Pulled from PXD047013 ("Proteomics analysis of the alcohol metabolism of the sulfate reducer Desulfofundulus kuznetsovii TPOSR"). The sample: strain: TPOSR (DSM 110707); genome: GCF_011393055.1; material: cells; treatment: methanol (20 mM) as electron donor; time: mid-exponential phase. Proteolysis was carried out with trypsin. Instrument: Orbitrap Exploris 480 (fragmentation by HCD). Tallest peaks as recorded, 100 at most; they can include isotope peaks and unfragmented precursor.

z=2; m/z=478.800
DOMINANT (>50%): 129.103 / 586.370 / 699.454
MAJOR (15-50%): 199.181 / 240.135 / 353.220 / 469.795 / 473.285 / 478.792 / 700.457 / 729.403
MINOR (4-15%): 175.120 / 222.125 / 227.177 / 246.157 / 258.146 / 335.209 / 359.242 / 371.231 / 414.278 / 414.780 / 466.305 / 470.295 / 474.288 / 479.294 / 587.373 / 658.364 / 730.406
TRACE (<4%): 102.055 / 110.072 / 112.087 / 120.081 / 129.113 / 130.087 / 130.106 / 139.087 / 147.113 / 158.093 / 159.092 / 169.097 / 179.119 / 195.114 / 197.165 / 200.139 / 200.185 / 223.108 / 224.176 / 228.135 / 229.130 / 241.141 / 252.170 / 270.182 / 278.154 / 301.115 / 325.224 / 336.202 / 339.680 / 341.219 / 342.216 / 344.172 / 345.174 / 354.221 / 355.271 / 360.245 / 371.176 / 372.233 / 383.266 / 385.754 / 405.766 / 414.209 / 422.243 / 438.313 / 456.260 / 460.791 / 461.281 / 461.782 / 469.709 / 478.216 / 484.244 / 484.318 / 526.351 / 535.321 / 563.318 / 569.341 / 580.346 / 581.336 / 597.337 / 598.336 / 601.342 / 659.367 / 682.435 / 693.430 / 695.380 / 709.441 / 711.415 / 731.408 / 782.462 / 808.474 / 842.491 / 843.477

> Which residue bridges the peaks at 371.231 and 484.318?
Peak-to-peak difference 113.087; matches leucine or isoleucine (L/I), residue mass 113.084.

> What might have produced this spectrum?
#1 EKLLNIAR: 99%

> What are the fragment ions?
102.055	a1
112.087	imm. R-NH3
129.113	imm. R
158.093	y1-NH3
175.120	y1
199.181	internal LL-CO
200.139	internal LN-CO
200.185	internal LL-CO isotope
227.177	internal LL
228.135	internal LN
229.130	y2-NH3
240.135	b2-H2O
241.141	b2-H2O isotope
246.157	y2
258.146	b2
341.219	internal LLN
342.216	y3-NH3
353.220	b3-H2O
354.221	b3-H2O isotope
355.271	internal KLL
359.242	y3
360.245	y3 isotope
371.231	b3
372.233	b3 isotope
405.766	y7-NH3 2+
414.278	y7 2+
414.780	y7 2+ isotope
456.260	y4-NH3
466.305	b4-H2O
469.795	p-H2O 2+
470.295	p-H2O 2+ isotope
473.285	y4
474.288	y4 isotope
484.318	b4
569.341	y5-NH3
580.346	b5-H2O
581.336	b5-NH3
586.370	y5
587.373	y5 isotope
693.430	b6-H2O
699.454	y6
700.457	y6 isotope

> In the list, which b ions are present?
b2, b3 and b4.

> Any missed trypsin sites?
Yes: after K2 (1 in all).